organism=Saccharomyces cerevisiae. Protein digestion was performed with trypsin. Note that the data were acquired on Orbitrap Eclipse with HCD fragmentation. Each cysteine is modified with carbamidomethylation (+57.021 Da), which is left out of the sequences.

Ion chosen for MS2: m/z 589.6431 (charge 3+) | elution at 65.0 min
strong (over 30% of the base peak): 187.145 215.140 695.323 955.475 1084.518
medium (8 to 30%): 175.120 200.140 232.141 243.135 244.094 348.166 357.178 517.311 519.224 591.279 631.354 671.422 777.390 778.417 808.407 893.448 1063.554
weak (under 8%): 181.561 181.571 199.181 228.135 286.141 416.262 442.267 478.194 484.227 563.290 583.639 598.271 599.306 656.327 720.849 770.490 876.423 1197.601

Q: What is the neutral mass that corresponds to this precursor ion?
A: Neutral mass: 1765.907 Da; formula: (m/z − 1.00728) × 3.

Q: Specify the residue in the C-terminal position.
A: It is arginine (R).

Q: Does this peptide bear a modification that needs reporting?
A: Yes, the peptide bears acetylation on K7.

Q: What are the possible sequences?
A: IADQYLK[Acetyl]DFNTQLR
Match probability: 99%
Next best: none

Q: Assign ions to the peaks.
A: y1 at 175.120 | y3 at 416.262 | y4 at 517.311 | y5 at 631.354 | y6 at 778.417 | y7 at 893.448 | y8 at 1063.554 | b5 at 591.279 | y7-NH3 at 876.423 | precursor-H2O+++ at 583.639

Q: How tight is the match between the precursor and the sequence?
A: That is an error of +4.3 ppm, since the calculated m/z is 589.6406.

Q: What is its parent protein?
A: Protein CBP3, mitochondrial (CBP3, P21560), residues 209 to 222.

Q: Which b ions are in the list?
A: b5.

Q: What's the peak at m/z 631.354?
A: m/z 631.354 = y5; the last 5 residues (NTQLR), charge 1+.